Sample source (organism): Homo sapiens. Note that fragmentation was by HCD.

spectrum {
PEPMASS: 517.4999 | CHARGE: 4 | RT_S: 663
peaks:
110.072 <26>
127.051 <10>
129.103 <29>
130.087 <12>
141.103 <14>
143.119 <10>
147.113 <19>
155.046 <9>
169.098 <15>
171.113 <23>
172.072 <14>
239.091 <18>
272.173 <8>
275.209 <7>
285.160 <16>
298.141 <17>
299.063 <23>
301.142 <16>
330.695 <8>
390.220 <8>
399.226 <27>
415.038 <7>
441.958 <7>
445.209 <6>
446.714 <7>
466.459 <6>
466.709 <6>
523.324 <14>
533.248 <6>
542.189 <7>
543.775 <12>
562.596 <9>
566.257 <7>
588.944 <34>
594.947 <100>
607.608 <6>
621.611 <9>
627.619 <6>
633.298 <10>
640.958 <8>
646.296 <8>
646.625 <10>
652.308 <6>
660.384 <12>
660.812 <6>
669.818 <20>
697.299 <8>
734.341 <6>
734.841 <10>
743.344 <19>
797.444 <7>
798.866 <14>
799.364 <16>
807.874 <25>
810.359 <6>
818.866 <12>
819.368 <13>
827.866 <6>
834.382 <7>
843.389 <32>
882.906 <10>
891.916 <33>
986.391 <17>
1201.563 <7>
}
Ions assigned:
  147.113 y1 +K
  275.209 y2 +K
  523.324 y4 +TF
  660.384 y5 +H
  330.695 y5 2+
  797.444 y6 +H
  399.226 y6 2+
  543.775 y9 2+ +SSD
  1201.563 y10 +D
  669.818 y11 2+ +H
  743.344 y12 2+ +F
  807.874 y13 2+ +E
  843.389 y14 2+ +A
  562.596 y14 3+
  891.916 y15 2+ +P
  594.947 y15 3+
  171.113 b2 +LG
  285.160 b3 +N
  640.958 b17 3+
  129.103 y1-H2O
  130.087 y1-NH3
  390.220 y6-H2O 2+
  660.812 y11-H2O 2+
  734.341 y12-H2O 2+
  734.841 y12-NH3 2+
  798.866 y13-H2O 2+
  799.364 y13-NH3 2+
  834.382 y14-H2O 2+
  882.906 y15-H2O 2+
  143.119 a2
  141.103 int. PA-CO
  169.098 int. PA
  172.072 int. GN
  298.141 int. PAE
  445.209 int. PAEF
  697.299 int. PAEFHD
  110.072 Imm-H
Candidate peptides:
* LGNPAEFHDSSDHHTFKK | 0.99
Chemical formula: C91H131N27O29
Calculated monoisotopic mass: 2065.9606 Da
Precursor error: +4.8 ppm
Intensity explained: 69%
Backbone bonds with an ion: 13 of 17